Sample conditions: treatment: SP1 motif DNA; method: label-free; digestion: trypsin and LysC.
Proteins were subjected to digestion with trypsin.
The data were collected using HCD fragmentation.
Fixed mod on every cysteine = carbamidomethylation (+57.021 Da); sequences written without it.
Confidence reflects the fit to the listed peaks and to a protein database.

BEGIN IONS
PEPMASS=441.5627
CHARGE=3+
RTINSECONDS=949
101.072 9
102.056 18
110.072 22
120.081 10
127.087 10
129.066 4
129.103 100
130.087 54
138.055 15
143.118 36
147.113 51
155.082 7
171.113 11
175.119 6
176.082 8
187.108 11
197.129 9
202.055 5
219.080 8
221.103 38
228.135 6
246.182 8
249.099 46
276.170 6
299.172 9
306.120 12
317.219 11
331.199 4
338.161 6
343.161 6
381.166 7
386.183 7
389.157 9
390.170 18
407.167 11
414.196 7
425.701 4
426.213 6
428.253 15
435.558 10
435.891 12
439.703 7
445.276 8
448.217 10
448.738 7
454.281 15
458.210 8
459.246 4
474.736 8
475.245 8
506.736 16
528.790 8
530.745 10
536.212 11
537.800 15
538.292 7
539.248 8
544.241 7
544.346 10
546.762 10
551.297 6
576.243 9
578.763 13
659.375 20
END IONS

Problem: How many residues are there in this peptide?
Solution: A total of 12 residues.

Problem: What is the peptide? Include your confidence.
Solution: [-17.0265]-QHGTEKDVQAVK
Probability correct: 99%

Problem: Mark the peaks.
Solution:
ion	m/z
Q immonium	101.072
E immonium	102.056
H immonium	110.072
y(1)-H2O	129.103
y(1)-NH3	130.087
internal AV-CO	143.118
y(1)	147.113
internal AV	171.113
a(2)	221.103
internal VQ	228.135
y(2)	246.182
b(2)	249.099
internal VQA	299.172
b(3)	306.120
y(3)	317.219
internal DVQ	343.161
b(7)-H2O^2	381.166
b(4)-H2O	389.157
b(7)^2	390.170
b(4)	407.167
internal DVQA	414.196
y(4)-NH3	428.253
p-H2O^3	435.558
p-NH3^3	435.891
b(8)^2	439.703
y(4)	445.276
y(10)-H2O^2	528.790
b(10)-NH3^2	530.745
b(5)	536.212
y(10)^2	537.800
b(10)^2	539.248
y(5)	544.346
y(6)	659.375

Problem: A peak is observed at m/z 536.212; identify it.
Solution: For m/z 536.212, the assignment is b(5): the first 5 residues (QHGTE), charge 1+.

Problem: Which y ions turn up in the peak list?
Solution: y1, y2, y3, y4, y5, y6 and y10.